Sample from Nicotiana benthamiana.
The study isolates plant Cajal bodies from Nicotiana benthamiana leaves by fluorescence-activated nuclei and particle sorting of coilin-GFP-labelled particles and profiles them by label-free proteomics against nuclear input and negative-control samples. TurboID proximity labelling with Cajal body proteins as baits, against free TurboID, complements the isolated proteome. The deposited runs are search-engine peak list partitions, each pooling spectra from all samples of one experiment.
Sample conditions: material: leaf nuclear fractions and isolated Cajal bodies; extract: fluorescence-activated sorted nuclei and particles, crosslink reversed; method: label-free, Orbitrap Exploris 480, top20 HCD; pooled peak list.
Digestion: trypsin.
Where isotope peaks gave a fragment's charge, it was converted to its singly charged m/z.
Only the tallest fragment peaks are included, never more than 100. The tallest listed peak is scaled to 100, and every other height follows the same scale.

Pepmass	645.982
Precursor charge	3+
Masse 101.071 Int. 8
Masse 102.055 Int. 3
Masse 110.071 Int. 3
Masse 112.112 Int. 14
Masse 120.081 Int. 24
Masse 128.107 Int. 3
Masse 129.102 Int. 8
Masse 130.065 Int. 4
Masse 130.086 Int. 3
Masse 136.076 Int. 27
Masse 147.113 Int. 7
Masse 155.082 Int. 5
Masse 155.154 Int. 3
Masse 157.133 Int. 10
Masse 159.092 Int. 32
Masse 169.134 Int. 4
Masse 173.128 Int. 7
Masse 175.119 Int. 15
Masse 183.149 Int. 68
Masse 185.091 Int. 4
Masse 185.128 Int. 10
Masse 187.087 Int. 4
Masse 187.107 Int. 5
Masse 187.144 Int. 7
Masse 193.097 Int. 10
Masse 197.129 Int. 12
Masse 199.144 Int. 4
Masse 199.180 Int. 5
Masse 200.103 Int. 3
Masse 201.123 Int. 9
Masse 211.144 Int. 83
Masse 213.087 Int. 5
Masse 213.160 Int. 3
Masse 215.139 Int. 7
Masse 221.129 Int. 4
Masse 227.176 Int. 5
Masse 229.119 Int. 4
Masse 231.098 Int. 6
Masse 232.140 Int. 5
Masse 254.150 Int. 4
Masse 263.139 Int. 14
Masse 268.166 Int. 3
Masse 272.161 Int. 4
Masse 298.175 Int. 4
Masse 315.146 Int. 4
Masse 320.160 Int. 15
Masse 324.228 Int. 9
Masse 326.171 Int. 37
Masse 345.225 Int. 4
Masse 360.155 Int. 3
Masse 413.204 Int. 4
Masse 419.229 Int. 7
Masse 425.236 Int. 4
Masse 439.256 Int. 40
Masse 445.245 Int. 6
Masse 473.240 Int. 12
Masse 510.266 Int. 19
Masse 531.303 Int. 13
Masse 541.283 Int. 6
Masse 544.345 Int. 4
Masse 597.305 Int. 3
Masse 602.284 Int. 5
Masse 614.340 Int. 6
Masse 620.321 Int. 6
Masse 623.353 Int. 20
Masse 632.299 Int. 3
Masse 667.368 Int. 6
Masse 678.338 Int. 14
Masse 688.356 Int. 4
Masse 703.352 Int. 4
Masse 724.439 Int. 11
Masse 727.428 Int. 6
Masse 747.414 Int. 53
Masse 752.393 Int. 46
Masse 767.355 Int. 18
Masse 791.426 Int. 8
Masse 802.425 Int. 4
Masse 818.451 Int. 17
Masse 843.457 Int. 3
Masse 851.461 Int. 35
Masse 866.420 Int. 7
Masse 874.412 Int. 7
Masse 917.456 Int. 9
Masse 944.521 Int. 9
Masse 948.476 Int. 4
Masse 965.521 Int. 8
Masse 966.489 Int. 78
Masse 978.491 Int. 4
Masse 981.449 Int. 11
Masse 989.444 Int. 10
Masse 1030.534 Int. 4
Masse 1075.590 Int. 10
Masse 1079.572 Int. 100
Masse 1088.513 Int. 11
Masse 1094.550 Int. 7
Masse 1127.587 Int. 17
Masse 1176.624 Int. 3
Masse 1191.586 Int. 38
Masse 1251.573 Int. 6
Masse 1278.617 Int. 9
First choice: GAWTELSPLDVM[Oxidation]QM[Oxidation]LGR, very likely
Mods: oxidation on M12 and oxidation on M14
Chemical formula: C83H134N22O27S2
Explained intensity: 15%
Backbone bonds with an ion: 10 of 16
Fragment ions: 1191.586 = y10 | 159.092 = Imm-W | 767.355 = y6 | 1127.587 = y10-64 | 175.119 = y1 | 981.449 = y8 | 1278.617 = y11 | 917.456 = y8-64 | 101.071 = a2 | 866.420 = y7 | 620.321 = y5 | 232.140 = y2 | 703.352 = y6-64 | 315.146 = b3 | 802.425 = y7-64 | 1030.534 = y9-64 | 345.225 = y3 | 102.055 = Imm-E